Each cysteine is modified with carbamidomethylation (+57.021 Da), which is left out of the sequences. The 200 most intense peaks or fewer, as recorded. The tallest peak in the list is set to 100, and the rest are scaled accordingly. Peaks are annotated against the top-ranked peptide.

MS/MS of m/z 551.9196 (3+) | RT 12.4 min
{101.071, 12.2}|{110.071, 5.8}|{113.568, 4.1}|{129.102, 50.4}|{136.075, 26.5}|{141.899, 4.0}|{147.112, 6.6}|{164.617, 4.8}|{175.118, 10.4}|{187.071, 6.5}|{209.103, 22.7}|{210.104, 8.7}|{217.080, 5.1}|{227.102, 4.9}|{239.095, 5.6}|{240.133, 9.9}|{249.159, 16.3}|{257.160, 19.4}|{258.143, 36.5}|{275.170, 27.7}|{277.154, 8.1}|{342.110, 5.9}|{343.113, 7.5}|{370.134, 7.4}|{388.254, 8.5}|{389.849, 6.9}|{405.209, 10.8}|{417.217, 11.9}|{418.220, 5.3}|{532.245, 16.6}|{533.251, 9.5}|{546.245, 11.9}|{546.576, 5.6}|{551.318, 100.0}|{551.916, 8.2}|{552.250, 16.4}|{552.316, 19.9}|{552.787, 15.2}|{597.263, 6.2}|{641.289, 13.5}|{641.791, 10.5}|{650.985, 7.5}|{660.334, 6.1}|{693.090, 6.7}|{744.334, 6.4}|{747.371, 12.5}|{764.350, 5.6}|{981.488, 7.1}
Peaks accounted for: 175.12 [y(1)] | 417.22 [y(4)] | 532.25 [y(5)] | 660.33 [y(6)] | 747.37 [y(7)] | 641.29 [y(12)++] | 597.26 [y(11)-NH3++] | 227.10 [b(2)-NH3] | 546.25 [parent-NH3+++] | 551.92 [parent+++] | 101.07 [Q immonium] | 136.08 [Y immonium] | 418.22 [y(4) isotope] | 533.25 [y(5) isotope] | 546.58 [parent-NH3+++ isotope] | 641.79 [y(12)++ isotope]
Potential peptides:
  KDEAGENYSKDQGGR 90%
PTMs: none; Elemental formula: C66H104N22O28; Calculated monoisotopic mass: 1652.7390 Da; Precursor error: -1.3 ppm; Share of listed intensity explained: 27%; Taxon: Homo sapiens; Order not shown by the fragments: K1-E3, A4-Y8, Q12-G14

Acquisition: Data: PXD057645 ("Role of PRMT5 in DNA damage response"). The sample was prepared from Homo sapiens. Peptides were produced with trypsin as the protease. Spectra from Orbitrap Exploris 240, fragmentation method HCD.